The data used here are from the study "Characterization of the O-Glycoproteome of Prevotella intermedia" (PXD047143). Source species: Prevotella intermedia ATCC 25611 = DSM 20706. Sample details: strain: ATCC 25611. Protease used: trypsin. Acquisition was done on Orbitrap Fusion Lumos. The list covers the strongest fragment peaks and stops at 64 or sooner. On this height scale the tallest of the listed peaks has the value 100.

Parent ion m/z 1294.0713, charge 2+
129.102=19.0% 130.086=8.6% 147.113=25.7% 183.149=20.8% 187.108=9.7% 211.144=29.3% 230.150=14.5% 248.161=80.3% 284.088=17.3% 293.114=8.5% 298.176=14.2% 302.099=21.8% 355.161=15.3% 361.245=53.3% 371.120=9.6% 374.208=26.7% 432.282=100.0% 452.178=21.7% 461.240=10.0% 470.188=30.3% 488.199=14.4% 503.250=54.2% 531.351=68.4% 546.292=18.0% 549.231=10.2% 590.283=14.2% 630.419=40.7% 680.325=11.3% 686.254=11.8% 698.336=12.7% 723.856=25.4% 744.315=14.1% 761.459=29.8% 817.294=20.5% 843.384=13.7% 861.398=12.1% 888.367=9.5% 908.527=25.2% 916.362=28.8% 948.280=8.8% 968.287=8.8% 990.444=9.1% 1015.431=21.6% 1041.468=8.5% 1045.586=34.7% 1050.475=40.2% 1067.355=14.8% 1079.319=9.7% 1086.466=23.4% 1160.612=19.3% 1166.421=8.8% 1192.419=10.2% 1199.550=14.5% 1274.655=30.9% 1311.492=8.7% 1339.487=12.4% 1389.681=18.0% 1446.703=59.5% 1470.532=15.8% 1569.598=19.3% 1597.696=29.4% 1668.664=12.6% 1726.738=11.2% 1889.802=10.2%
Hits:
1. EGDVSPLYEC(triox)GDNDHFMVVALTK	90%
PTMs: trioxidation on C10 | Monoisotopic mass: 2586.1254 Da | Matched intensity: 75% | Backbone bonds with an ion: 18 of 22 | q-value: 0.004 | Observed mass: 2586.128 Da | Order taken from the database: E1-D3, V4-S5, P6-L7
Matched peaks: 147.11 (y(1)), 248.16 (y(2)), 361.25 (y(3)), 432.28 (y(4)), 531.35 (y(5)), 630.42 (y(6)), 761.46 (y(7)), 908.53 (y(8)), 1045.59 (y(9)), 1160.61 (y(10)), 1274.66 (y(11)), 1389.68 (y(12)), 1446.70 (y(13)), 723.86 (y(13) 2+), 1597.70 (y(14)), 1726.74 (y(15)), 1889.80 (y(16)), 1050.48 (y(18) 2+), 302.10 (b(3)), 488.20 (b(5)), 698.34 (b(7)), 861.40 (b(8)), 990.44 (b(9)), 129.10 (y(1)-H2O), 130.09 (y(1)-NH3), 230.15 (y(2)-H2O), 1041.47 (y(18)-H2O 2+), 284.09 (b(3)-H2O), 470.19 (b(5)-H2O), 680.33 (b(7)-H2O), 843.38 (b(8)-H2O), 183.15 (int PL-CO), 187.11 (int VS), 211.14 (int PL), 293.11 (int YE), 298.18 (int SPL), 374.21 (int PLY), 461.24 (int SPLY), 503.25 (int PLYE)